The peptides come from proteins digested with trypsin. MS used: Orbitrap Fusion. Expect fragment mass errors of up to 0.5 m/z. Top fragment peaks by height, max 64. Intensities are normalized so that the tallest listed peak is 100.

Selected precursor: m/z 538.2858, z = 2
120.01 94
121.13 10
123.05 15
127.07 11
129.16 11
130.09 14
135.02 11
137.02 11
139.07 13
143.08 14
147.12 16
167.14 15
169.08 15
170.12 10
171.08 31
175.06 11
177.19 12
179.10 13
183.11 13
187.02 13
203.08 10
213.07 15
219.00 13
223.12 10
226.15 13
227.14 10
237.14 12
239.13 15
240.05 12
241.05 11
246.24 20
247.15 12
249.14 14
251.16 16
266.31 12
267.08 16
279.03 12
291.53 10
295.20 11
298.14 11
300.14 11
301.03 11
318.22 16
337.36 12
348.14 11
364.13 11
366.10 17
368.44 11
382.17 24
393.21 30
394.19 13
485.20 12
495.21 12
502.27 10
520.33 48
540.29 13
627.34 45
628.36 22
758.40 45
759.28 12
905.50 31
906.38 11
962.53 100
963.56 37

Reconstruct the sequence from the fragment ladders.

For the precursor at m/z 538.2858 in charge state 2+, the neutral mass is 1074.557 Da.

y ladder as read from the C-terminus, with water plus a proton (19.018) as the base:
y1 147.12: +128.10 = K/Q
y2 246.24: +99.12 = V
y3 393.21: +146.97 = F
y4 540.29: +147.08 = F
y5 627.34: +87.05 = S
y6 758.40: +131.06 = M
y7 905.50: +147.10 = F
y8 962.53: +57.03 = G
From the final y ion to the whole peptide (MH+): 113.03 = L/I

From a start of one proton (1.007), the b ions read from the N-terminal end:
b2 171.08: +170.07 = perhaps A + V, or G + L/I (order unknown)
b3 318.22: +147.14 = F

matched_peptide = IGFMSFFVK; calculated_mass = 1074.557 Da. The ladders do not distinguish L from I or K from Q.

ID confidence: secure, 99%
Peak identities:
| m/z | ion |
|---|---|
| 147.12 | y1 |
| 246.24 | y2 |
| 393.21 | y3 |
| 540.29 | y4 |
| 627.34 | y5 |
| 758.40 | y6 |
| 905.50 | y7 |
| 962.53 | y8 |
| 171.08 | b2 |
| 318.22 | b3 |
| 129.16 | y1-H2O |
| 130.09 | y1-NH3 |
| 300.14 | b3-H2O |
| 143.08 | a2 |
| 120.01 | imm F |
| 628.36 | y5 iso1 |
| 759.28 | y6 iso1 |
| 906.38 | y7 iso1 |
| 963.56 | y8 iso1 |